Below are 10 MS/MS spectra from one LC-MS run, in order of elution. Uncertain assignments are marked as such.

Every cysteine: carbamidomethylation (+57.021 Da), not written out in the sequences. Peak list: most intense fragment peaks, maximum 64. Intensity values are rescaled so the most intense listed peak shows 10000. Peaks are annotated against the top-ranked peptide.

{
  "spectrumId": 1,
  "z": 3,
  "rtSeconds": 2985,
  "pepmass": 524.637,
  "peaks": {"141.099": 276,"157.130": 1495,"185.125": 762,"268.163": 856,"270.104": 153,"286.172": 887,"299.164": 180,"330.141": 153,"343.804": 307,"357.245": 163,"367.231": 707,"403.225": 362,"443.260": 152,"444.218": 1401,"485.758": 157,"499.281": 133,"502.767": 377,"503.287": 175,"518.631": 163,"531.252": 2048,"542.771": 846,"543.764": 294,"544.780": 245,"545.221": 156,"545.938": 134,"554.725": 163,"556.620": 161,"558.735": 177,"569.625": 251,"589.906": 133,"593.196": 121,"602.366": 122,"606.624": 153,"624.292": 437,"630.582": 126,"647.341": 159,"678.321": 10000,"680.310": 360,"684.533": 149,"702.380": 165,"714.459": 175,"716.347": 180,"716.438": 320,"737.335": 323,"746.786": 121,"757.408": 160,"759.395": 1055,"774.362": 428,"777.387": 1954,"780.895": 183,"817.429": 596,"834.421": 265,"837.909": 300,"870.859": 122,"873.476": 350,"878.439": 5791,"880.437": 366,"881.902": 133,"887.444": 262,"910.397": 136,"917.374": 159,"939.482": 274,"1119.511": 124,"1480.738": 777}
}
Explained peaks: 403.23 (y_4); 443.26 (y_9-NH3^2+); 518.63 (p-H2O^3+); 716.44 (y_7); 757.41 (b_7)
Likeliest peptide: KLLEGESVTIVNAAK [0.60] / something unlisted [0.40]
Measured neutral mass: 1570.889 Da

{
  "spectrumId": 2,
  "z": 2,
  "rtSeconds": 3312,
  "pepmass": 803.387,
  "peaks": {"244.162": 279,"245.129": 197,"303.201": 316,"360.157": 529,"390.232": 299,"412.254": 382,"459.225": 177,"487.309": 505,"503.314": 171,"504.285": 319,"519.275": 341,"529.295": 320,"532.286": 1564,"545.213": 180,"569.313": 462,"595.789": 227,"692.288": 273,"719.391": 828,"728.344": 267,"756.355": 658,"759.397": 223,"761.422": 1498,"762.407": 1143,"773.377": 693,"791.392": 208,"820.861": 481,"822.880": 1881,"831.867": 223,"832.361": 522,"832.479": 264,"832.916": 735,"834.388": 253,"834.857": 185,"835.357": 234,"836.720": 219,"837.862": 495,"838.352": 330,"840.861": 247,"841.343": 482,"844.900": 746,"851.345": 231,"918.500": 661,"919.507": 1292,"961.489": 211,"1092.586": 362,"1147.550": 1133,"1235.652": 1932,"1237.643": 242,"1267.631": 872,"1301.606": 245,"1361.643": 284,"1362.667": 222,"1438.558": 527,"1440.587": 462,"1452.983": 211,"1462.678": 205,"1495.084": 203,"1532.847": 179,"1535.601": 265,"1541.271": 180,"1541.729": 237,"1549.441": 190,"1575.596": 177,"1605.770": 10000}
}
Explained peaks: 245.13 (b_2); 303.20 (y_3); 360.16 (b_3); 390.23 (y_4); 459.23 (b_4); 503.31 (y_5); 961.49 (y_9); 1147.55 (y_11); 1361.64 (y_13); 1605.77 (p)
Likeliest peptide: LMDVGEDDEVISVGK [0.90]
PTMs: none
Monoisotopic mass: 1604.7604 Da
Backbone bonds with an ion: 7 of 14
Measured neutral mass: 1604.759 Da

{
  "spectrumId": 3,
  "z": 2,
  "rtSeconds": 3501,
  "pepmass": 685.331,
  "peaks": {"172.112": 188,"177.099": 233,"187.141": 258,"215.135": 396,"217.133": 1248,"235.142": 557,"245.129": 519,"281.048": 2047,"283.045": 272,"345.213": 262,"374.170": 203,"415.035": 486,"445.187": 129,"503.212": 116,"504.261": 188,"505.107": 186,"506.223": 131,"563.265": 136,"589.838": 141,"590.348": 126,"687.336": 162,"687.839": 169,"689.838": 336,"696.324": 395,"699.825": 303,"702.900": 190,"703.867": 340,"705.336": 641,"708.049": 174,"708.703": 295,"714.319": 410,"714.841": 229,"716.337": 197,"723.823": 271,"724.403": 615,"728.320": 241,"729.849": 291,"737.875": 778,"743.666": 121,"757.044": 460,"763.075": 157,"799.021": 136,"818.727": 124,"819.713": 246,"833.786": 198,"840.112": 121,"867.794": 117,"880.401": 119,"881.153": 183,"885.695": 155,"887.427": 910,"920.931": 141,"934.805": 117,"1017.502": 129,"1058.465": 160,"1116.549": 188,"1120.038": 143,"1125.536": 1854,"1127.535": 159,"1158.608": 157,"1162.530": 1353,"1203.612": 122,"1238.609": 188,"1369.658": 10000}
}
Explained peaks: 217.13 (a_2); 245.13 (b_2); 374.17 (b_3); 503.21 (b_4); 504.26 (y_4); 563.27 (y_9^2+); 687.34 (y_6-NH3); 1125.54 (y_9); 1238.61 (y_10)
Likeliest peptide: MLEEYSLEDLK [0.90]
PTMs: none
Monoisotopic mass: 1368.6483 Da
Backbone bonds with an ion: 5 of 10
Measured neutral mass: 1368.647 Da

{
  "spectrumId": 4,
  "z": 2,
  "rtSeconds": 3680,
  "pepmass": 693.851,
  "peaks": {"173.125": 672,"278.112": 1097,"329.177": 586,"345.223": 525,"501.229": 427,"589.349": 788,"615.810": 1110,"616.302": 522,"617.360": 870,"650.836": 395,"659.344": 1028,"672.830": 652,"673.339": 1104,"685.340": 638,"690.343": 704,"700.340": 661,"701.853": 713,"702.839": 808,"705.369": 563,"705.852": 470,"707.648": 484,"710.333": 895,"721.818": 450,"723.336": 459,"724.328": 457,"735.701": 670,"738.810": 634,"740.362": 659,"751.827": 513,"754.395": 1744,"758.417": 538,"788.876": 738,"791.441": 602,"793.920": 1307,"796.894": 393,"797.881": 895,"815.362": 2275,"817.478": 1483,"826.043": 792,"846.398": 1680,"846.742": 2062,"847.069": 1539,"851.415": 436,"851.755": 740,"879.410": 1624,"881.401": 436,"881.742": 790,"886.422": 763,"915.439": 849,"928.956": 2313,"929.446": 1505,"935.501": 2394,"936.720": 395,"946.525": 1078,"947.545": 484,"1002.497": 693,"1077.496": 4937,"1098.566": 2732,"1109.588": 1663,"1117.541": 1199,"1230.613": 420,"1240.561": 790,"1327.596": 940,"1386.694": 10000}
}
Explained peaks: 278.11 (b_2); 617.36 (y_5); 685.34 (p-NH3^2+); 817.48 (y_7); 946.53 (y_8); 1109.59 (y_9); 1386.69 (p)
Likeliest peptide: YNYESISEIIR [0.90]
PTMs: none
Monoisotopic mass: 1385.6827 Da
Backbone bonds with an ion: 4 of 10
Measured neutral mass: 1385.687 Da

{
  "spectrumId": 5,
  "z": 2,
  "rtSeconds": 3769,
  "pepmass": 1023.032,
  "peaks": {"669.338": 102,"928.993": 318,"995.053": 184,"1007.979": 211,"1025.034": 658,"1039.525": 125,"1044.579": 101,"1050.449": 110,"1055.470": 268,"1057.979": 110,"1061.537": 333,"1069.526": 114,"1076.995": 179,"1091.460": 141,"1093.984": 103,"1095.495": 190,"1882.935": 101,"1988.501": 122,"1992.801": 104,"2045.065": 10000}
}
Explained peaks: 2045.07 (p)
Likeliest peptide: VMPAILESGNEISGITTANK [0.60] / something unlisted [0.40]
Measured neutral mass: 2044.049 Da

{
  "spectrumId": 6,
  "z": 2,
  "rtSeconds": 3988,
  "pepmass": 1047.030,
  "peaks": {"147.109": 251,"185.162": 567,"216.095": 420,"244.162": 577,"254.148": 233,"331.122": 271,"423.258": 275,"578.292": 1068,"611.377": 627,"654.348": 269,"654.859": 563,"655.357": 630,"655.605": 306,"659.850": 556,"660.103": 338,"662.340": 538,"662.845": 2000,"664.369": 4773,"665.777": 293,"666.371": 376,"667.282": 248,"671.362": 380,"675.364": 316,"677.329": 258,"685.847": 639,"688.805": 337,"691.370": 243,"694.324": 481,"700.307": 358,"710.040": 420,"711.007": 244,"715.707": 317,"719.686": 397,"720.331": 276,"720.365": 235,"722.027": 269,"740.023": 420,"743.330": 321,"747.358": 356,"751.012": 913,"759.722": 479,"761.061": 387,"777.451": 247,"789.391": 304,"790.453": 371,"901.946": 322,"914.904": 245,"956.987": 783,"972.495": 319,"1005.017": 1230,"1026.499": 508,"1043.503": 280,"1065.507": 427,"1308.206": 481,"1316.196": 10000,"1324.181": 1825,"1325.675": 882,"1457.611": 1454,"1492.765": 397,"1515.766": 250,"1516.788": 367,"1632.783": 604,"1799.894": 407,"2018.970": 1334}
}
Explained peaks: 578.29 (y_5); 691.37 (y_6); 790.45 (y_7); 1515.77 (b_14)
Likeliest peptide: EAIVDDLGNYNVVLPYNGK [0.60] / something unlisted [0.40]
Measured neutral mass: 2092.045 Da

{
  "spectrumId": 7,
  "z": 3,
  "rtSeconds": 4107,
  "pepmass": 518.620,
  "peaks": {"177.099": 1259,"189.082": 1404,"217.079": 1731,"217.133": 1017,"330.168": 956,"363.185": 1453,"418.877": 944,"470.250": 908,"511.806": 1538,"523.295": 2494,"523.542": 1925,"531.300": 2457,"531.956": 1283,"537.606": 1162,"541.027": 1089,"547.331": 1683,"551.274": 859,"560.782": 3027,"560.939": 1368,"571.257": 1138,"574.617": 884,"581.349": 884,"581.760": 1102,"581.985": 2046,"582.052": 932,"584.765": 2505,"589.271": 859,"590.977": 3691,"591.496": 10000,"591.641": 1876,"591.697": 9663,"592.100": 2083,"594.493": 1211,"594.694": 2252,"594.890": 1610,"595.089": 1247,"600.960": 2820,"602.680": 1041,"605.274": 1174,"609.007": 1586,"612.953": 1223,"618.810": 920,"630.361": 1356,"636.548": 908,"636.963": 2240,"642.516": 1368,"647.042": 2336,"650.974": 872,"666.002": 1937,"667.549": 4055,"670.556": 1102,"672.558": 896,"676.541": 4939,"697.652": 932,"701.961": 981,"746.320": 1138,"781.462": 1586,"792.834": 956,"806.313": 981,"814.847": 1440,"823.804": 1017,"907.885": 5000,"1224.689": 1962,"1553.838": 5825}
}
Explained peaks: 217.08 (b_2); 330.17 (b_3); 511.81 (y_10^2+); 547.33 (y_11^2+); 581.35 (y_5); 781.46 (y_7); 1224.69 (y_12); 1553.84 (p)
Likeliest peptide: SEIMAAAVSLVHGIR [0.90]
PTMs: none
Monoisotopic mass: 1552.8395 Da
Backbone bonds with an ion: 6 of 14
Measured neutral mass: 1552.838 Da

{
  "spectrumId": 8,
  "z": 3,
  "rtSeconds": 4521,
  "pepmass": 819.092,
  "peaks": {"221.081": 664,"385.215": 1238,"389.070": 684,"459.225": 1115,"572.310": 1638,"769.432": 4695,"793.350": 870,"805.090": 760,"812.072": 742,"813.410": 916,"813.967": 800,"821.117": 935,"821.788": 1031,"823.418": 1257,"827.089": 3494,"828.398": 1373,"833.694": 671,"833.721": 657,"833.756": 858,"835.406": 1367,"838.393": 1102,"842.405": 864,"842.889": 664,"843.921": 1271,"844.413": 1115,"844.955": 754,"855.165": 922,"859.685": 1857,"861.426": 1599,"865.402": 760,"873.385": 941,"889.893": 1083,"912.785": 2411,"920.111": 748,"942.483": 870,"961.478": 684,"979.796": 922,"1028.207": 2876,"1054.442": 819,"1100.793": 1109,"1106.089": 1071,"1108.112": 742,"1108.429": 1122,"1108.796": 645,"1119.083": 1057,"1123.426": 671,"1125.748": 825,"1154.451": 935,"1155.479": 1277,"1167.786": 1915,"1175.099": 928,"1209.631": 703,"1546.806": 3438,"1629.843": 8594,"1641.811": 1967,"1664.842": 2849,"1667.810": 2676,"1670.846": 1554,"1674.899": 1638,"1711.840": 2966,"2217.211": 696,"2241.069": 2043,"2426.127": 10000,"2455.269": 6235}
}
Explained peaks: 385.22 (y_8^2+); 459.23 (b_4); 572.31 (b_5); 769.43 (y_8); 813.41 (p-NH3^3+); 942.48 (y_19^2+); 1106.09 (y_22^2+); 2455.27 (p)
Likeliest peptide: MIDVIPEGTSTLVCGLPGIGNVGR [0.60] / something unlisted [0.40]
Measured neutral mass: 2454.254 Da

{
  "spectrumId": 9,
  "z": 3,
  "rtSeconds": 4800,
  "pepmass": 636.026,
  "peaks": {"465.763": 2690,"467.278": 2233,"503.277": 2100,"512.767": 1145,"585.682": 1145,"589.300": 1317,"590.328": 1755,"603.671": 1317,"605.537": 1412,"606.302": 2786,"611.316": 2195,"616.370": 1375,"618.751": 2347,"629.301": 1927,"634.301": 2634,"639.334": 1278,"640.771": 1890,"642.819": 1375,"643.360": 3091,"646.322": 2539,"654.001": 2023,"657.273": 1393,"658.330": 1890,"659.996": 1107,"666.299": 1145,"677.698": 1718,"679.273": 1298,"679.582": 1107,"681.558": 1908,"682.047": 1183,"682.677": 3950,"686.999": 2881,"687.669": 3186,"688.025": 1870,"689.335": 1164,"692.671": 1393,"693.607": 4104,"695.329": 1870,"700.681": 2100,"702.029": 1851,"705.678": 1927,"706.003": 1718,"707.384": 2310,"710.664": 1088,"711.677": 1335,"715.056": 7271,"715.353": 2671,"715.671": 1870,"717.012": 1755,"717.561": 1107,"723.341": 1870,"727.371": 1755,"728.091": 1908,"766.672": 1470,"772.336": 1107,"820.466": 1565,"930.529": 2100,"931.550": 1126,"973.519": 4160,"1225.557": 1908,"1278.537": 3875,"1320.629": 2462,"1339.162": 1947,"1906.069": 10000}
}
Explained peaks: 467.28 (b_8^2+); 503.28 (y_4); 616.37 (y_5); 707.38 (b_6); 820.47 (b_7); 973.52 (y_8); 1906.07 (p)
Likeliest peptide: LHNTIQILDELINLEK [0.90]
PTMs: none
Monoisotopic mass: 1905.0571 Da
Backbone bonds with an ion: 5 of 15
Measured neutral mass: 1905.056 Da

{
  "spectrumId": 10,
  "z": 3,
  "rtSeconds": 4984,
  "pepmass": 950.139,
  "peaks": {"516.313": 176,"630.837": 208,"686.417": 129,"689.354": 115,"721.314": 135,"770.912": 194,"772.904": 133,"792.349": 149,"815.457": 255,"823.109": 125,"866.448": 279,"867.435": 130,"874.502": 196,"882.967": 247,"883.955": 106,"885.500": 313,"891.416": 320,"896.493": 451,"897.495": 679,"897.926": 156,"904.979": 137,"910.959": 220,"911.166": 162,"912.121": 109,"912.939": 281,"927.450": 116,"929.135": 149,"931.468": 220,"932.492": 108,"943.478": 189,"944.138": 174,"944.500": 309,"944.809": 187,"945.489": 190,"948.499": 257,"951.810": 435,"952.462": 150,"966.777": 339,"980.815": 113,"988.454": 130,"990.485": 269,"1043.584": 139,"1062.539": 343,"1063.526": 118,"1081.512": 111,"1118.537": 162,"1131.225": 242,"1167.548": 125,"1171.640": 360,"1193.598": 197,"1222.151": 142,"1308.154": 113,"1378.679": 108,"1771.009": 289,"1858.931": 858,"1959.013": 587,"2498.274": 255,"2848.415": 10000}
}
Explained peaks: 516.31 (y_4); 686.42 (y_6); 721.31 (b_6); 772.90 (y_15^2+); 792.35 (b_7); 815.46 (y_7); 891.42 (b_8); 944.14 (p-H2O^3+); 944.50 (y_8); 990.49 (b_9); 1043.58 (y_9); 1118.54 (b_10); 1171.64 (y_11); 1858.93 (y_17); 2848.42 (p)
Likeliest peptide: LEDAEYAVVQWGSTQGAVEEAVDILR [0.90]
PTMs: none
Monoisotopic mass: 2847.3927 Da
Backbone bonds with an ion: 12 of 25
Measured neutral mass: 2847.395 Da

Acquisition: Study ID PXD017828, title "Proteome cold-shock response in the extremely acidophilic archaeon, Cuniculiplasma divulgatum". Source organism: Cuniculiplasma divulgatum. Cells bead-beaten in ammonium bicarbonate with protease inhibitors; RapiGest denaturation, DTT/iodoacetamide, overnight trypsin digestion; glycophosphorylase B standard spiked; nanoACQUITY UPLC with SYNAPT G2-Si label-free quantification. The sample was digested using trypsin.